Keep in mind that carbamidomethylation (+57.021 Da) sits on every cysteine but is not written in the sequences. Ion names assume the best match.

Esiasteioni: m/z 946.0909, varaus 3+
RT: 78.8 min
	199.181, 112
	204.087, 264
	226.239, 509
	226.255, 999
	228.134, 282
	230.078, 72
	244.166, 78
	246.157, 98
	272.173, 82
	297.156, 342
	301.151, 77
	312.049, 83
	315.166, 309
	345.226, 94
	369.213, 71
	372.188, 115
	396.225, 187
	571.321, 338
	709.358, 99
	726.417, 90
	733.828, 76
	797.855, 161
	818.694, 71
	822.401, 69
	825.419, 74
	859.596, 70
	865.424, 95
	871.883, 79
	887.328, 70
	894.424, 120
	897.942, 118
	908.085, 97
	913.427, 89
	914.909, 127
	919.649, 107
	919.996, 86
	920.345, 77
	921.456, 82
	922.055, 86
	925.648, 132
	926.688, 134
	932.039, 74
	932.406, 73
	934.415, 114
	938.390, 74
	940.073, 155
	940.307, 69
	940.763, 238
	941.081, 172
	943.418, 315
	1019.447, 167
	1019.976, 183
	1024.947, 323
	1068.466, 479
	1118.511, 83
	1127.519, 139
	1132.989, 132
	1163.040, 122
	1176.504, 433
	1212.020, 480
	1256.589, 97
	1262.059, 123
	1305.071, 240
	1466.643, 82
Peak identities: 345.226 (y3 +AVR), 571.321 (y5 +PE), 932.406 (y8 +HGS[+79.9663]), 1118.511 (y10 +VS), 1466.643 (y13 +GYQ), 733.828 (y13 2+), 797.855 (y15 2+ +GA), 914.909 (y17 2+ +SF), 943.418 (y18 2+ +G), 1024.947 (y19 2+ +Y), 1068.466 (y20 2+ +S), 1132.989 (y21 2+ +E), 1176.504 (y22 2+ +S), 1212.020 (y23 2+ +A), 1305.071 (y25 2+ +SV), 228.134 (b2 +LN), 315.166 (b3 +S), 921.456 (y9-H3PO4), 822.401 (y16-H3PO4 2+), 894.424 (y18-H3PO4 2+), 1127.519 (y22-H3PO4 2+), 1163.040 (y23-H3PO4 2+), 297.156 (b3-H2O), 396.225 (b4-H2O), 934.415 (b9-NH3), 913.427 (precursor-H3PO4 3+), 301.151 (internal NSV), 372.188 (internal NSVA)
Rank 1: LNSVASESYGSFGAGYQVSHGS[+79.9663]PEAVR, probability 95%
Calculated monoisotopic mass: 2835.2501 Da | Matched intensity: 51% | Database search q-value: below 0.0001 | Order not fixed by the main ion series: L1-N2, S11-F12, G13-A14, G15-Q17, V18-S19, H20-S22, P23-E24, A25-R27

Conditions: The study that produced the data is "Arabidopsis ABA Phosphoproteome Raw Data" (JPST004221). Organism: Arabidopsis thaliana. Phosphopeptides enriched by HAMMOC (hydroxy acid-modified metal oxide chromatography); label-free quantification by data-dependent acquisition on a Q Exactive. Sample details: strain: Col-0; genotype: wild type; material: shoot; treatment: abscisic acid (ABA); dose: 50 µM; time: 90 min; extract: phosphopeptide enrichment (HAMMOC). Proteolysis: trypsin. MS2 spectra: HCD, acquired on Q Exactive.